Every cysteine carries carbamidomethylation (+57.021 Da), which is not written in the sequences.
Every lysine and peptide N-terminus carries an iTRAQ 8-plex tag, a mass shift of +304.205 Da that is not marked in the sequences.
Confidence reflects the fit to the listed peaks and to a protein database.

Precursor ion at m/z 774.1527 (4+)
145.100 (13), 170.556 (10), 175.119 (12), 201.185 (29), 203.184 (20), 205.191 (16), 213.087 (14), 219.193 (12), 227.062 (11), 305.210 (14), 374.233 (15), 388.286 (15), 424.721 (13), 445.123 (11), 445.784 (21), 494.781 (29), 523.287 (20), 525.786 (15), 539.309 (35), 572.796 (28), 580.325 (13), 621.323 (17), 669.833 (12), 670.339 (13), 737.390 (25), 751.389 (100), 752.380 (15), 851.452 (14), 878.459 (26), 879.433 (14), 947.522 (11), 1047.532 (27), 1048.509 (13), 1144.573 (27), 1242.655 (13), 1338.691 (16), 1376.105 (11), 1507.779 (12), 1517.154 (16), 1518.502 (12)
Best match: SFPDPVTDCKPPPPAQEFQTAR
P(correct): 90%
Modified residues: only the fixed ones
Formula: C124[13C]14H213N35[15N]2O41S
Calculated mass: 3092.5851 Da
Error: -1.1 ppm
Explained intensity: 50%
Bonds covered: 9 of 21
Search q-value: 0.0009
Order not fixed by the main ion series: S1-F2, P3-D4, P5-V6, T7-K10, P14-A15, Q16-A21
Peak labels: 175.12 y1 | 213.09 int PD | 305.21 tag ion | 539.31 b2 | 572.80 y10^2 | 621.32 y11^2 | 669.83 y12^2 | 670.34 y12^2 13C | 751.39 b4 | 752.38 b4 13C | 878.46 b10^2 | 879.43 y7 | 947.52 b6 | 1047.53 y9 | 1144.57 y10 | 1338.69 y12

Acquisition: The biological source of the sample is Rattus rattus. Sample details: material: INS-1E insulinoma cells; strain: INS-1E. The peptides come from proteins digested with trypsin. How were the spectra acquired? On LTQ Orbitrap Velos, using HCD.